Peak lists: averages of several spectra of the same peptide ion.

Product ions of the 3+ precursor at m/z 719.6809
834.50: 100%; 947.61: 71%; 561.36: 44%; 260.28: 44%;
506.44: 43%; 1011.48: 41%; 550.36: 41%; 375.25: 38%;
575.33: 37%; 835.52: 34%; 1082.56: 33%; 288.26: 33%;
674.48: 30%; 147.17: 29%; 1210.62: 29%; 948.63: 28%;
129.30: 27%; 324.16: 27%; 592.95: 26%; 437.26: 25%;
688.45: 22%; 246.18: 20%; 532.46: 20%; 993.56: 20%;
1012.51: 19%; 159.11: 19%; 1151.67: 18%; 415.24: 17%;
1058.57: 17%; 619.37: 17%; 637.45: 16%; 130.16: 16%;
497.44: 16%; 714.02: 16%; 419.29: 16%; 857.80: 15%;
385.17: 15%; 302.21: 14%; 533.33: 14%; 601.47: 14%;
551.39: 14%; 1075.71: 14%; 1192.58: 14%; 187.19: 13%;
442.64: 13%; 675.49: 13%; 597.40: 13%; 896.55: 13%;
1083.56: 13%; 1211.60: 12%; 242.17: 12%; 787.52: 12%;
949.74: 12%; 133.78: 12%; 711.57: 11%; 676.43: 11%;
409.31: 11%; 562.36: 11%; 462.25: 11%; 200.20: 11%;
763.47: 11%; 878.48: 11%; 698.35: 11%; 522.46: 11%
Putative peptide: EGHLLSGSDDAQIC[Carbamidomethyl]LWDIK, probability 0.99
Mods: carbamidomethylation on C14
Elemental formula: C93H145N25O32S
Explained intensity: 67%
Peak annotations: 147.17: y(1), 260.28: y(2), 375.25: y(3), 561.36: y(4), 674.48: y(5), 834.50: y(6), 947.61: y(7), 1075.71: y(8), 187.19: b(2), 324.16: b(3), 437.26: b(4), 550.36: b(5), 637.45: b(6), 896.55: b(9), 1011.48: b(10), 506.44: b(10)++, 1082.56: b(11), 1210.62: b(12), 1058.57: y(8)-NH3, 419.29: b(4)-H2O, 619.37: b(6)-H2O, 763.47: b(8)-H2O, 878.48: b(9)-H2O, 497.44: b(10)-H2O++, 1192.58: b(12)-H2O, 409.31: a(4), 714.02: prec-H2O+++, 159.11: Imm-W, 551.39: b(5) isotope, 562.36: y(4) isotope, 675.49: y(5) isotope, 835.52: y(6) isotope, 948.63: y(7) isotope, 1012.51: b(10) isotope, 1083.56: b(11) isotope, 1211.60: b(12) isotope

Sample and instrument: Sample origin: Zea mays. Tandem mass spectra were obtained by HCD. The fragment scans are low resolution (about ±0.5 m/z).